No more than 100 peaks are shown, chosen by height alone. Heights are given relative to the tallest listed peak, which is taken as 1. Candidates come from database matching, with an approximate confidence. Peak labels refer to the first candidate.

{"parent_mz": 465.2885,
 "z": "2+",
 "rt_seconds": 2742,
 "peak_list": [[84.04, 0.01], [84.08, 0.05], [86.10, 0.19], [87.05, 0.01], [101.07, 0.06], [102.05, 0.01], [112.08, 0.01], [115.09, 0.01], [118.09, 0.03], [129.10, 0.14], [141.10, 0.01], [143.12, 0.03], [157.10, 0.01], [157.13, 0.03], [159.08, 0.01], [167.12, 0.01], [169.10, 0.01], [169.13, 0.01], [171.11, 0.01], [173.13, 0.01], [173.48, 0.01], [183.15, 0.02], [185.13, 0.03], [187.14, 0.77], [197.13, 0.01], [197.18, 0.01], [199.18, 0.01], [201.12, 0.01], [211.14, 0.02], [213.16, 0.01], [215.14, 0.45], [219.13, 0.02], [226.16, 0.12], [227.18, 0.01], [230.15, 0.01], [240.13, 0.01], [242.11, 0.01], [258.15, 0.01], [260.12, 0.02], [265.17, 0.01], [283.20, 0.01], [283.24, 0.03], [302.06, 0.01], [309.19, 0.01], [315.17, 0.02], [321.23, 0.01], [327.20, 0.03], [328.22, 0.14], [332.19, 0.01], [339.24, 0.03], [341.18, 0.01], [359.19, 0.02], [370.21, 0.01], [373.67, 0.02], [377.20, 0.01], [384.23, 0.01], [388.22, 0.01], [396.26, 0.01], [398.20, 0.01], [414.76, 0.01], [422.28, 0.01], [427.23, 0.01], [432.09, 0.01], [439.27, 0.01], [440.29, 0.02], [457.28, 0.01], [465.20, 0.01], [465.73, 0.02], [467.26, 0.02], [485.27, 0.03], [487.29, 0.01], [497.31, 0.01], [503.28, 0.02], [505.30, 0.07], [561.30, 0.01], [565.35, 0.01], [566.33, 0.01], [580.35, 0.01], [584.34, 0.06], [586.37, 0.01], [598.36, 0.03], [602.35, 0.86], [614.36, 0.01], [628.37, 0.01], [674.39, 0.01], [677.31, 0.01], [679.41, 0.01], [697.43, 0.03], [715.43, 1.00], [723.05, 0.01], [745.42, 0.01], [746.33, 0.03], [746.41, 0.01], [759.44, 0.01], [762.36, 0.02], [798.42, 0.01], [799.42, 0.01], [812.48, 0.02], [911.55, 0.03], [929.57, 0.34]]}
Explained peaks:
  84.08 imm. K-17
  86.10 imm. L/I
  118.09 y1
  159.08 internal TG
  183.15 internal LP-28
  187.14 a2
  197.13 b2-18
  199.18 internal IL-28
  201.12 y2-18
  211.14 internal LP
  215.14 b2
  219.13 y2
  226.16 internal PK
  227.18 internal IL
  230.15 internal KT
  242.11 internal TGT-18
  258.15 y3-18
  260.12 internal TGT
  309.19 internal PKT-18
  327.20 internal PKT
  328.22 b3
  339.24 internal LPK
  359.19 y4-18
  377.20 y4
  384.23 internal PKTG
  388.22 internal KTGT
  414.76 y8(2+)
  440.29 internal LPKT
  485.27 internal PKTGT
  487.29 y5-18
  505.30 y5
  584.34 y6-18
  602.35 y6
  697.43 y7-18
  715.43 y7
  812.48 b8
  929.57 precursor
Potential peptides:
* TILPKTGTV [99%]
Modified residues: none | Monoisotopic mass: 928.5593 Da | Matched intensity: 84% | Cleavages seen: 7 of 8 | Protein match: Fatty acid synthase (FASN, P49327) | Location: 923-931 | Species: Homo sapiens | Neutral mass: 928.562 Da

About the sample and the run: The sample is from Homo sapiens. Protease digestion: not performed. Mass spectrometer used: Orbitrap Fusion.